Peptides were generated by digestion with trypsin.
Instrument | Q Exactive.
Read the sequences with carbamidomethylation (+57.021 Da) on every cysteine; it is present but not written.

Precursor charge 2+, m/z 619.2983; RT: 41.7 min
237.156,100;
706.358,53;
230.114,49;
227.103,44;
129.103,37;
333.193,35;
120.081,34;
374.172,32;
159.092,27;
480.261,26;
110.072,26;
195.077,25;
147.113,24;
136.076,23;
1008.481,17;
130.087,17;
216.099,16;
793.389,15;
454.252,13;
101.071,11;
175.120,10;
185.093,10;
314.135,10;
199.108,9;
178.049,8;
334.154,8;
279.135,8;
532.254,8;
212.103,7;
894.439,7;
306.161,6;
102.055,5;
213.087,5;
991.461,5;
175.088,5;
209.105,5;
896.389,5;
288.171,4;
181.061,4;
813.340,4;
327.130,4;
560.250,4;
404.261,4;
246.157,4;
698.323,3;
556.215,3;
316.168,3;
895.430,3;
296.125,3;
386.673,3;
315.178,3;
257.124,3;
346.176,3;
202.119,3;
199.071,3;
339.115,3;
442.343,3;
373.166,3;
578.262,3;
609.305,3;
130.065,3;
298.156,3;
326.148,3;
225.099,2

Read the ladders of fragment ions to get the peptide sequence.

The precursor has m/z 619.2983 and charge 2+, which gives a neutral mass of 1236.582 Da.

Start at 19.018 (water plus a proton) and follow the y series from the C-terminus:
y1 147.113: +128.095 = K
y2 333.193: +186.080 = W
y3 480.261: +147.068 = F
y4 609.305: +129.044 = E
y5 706.358: +97.053 = P
y6 793.389: +87.031 = S
y7 894.439: +101.050 = T
y8 1008.481: +114.042 = N
Remaining mass between the last y ion and MH+: 229.11 = perhaps Q + T (order unknown)

Putting the steps together: <gap 229.11>NTSPEFWK. This is not a full sequence.

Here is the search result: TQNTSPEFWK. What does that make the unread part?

229.11 = TQ (calculated 229.106)
The peptide's calculated mass is 1236.578 Da.

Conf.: 99%
Assignments: imm(Q) = 101.071 | imm(E) = 102.055 | imm(F) = 120.081 | y(1)-H2O = 129.103 | y(1)-NH3 = 130.087 | y(1) = 147.113 | imm(W) = 159.092 | int SP = 185.093 | int PE-CO = 199.108 | a(2) = 202.119 | b(2)-H2O = 212.103 | b(2)-NH3 = 213.087 | int NT = 216.099 | int PE = 227.103 | b(2) = 230.114 | int SPE-H2O = 296.125 | int FW-CO = 306.161 | int SPE = 314.135 | b(3)-H2O = 326.148 | b(3)-NH3 = 327.130 | y(2) = 333.193 | int FW = 334.154 | int PEF = 374.172 | y(3) = 480.261 | int PEFW = 560.250 | y(4) = 609.305 | y(5) = 706.358 | y(6) = 793.389 | y(7) = 894.439 | y(8)-NH3 = 991.461 | y(8) = 1008.481